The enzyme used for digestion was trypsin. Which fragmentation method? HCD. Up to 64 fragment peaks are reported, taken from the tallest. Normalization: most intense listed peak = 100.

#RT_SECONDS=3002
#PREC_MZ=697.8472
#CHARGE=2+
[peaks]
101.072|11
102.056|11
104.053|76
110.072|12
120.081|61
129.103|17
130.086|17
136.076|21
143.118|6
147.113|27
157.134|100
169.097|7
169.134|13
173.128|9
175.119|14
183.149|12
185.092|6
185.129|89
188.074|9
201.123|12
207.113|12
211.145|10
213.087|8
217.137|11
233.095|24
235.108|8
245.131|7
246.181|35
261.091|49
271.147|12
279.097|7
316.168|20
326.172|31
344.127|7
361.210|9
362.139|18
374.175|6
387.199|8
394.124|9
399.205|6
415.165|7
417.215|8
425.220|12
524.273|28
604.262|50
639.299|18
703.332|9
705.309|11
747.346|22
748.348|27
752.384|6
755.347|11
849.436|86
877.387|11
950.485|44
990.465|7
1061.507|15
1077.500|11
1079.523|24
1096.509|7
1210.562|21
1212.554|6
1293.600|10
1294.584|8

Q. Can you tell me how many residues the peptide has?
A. Residues: 12.

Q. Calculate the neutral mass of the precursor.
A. Neutral mass: 1393.680 Da; formula: (m/z − 1.00728) × 2.

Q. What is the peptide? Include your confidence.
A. ALMETPLDYDVK (prob. 0.99)

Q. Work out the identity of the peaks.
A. 157.134 a2; 185.129 b2; 849.436 y7; 104.053 Imm-M; 604.262 internal-PLDYD; 261.091 internal-ME; 950.485 y8; 246.181 y2; 326.172 internal-PLD; 524.273 y4; 147.113 y1; 233.095 internal-ME-CO; 1079.523 y9; 1210.562 y10; 136.076 Imm-Y; 316.168 b3; 362.139 internal-MET; 639.299 y5; 130.086 y1-NH3; 129.103 y1-H2O; 1061.507 y9-H2O; 183.149 internal-PL-CO; 425.220 y7++; 102.056 Imm-E; 217.137 internal-LM-CO; 211.145 internal-PL; 361.210 y3; 703.332 internal-PLDYDV; 394.124 internal-DYD; 279.097 internal-DY; 245.131 internal-LM; 344.127 internal-MET-H2O; 752.384 y6; 374.175 internal-LME

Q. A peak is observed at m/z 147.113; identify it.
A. Ion: y1. m/z: 147.113. Corresponds to the last residue (K), charge 1+.

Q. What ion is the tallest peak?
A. It is a2 at m/z 157.134: the first 2 residues (AL), charge 1+, minus CO.